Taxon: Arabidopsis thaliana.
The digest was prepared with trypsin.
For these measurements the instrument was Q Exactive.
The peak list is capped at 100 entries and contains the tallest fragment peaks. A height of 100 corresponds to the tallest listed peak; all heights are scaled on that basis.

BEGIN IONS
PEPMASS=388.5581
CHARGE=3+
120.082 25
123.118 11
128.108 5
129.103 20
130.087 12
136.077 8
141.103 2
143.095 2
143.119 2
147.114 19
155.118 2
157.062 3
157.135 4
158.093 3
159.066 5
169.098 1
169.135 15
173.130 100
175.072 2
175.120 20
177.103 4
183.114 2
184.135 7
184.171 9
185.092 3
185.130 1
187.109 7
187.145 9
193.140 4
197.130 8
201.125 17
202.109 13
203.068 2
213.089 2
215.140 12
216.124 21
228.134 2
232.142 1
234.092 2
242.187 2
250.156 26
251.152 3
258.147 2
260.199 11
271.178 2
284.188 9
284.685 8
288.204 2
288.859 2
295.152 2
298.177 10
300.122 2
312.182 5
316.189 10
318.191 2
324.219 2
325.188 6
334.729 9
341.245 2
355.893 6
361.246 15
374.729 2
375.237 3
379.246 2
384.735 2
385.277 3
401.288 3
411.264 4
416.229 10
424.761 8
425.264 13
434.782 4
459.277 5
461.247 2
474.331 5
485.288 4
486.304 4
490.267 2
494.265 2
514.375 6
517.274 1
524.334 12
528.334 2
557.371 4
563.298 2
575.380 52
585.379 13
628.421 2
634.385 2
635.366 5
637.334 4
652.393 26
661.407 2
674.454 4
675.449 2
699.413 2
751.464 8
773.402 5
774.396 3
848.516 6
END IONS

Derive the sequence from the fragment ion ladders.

For the precursor at m/z 388.5581 in charge state 3+, the neutral mass is 1162.652 Da.

Start at 19.018 (water plus a proton) and follow the y series from the C-terminus:
y1 175.120: +156.102 = R
y2 312.182: +137.062 = H
y3 425.264: +113.082 = L/I
y4 524.334: +99.070 = V
y5 652.393: +128.059 = Q
y6 751.464: +99.071 = V
y7 848.516: +97.052 = P
From: last y ion; to: whole peptide (MH+); difference: 315.14 = a gap that this step does not resolve

Reading, N- to C-terminus: [315.14 Da]PVQVLHR (unresolved stretches are given as masses). Read L as L or I.

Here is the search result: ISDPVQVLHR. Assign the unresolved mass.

315.14 Da is ISD, whose residues add up to 315.143.
The whole peptide comes to 1162.646 Da, against 1162.652 measured.

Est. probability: 99%
Annotation:
158.093	y1-NH3
173.130	a2
175.120	y1
183.114	b2-H2O
201.125	b2
295.152	y2-NH3
300.122	internal SDP
312.182	y2
318.191	y5-NH3++
325.188	internal PVQ
424.761	y7++
425.264	y3
494.265	b5-H2O
517.274	y9-NH3++
524.334	y4
635.366	y5-NH3
652.393	y5
751.464	y6
848.516	y7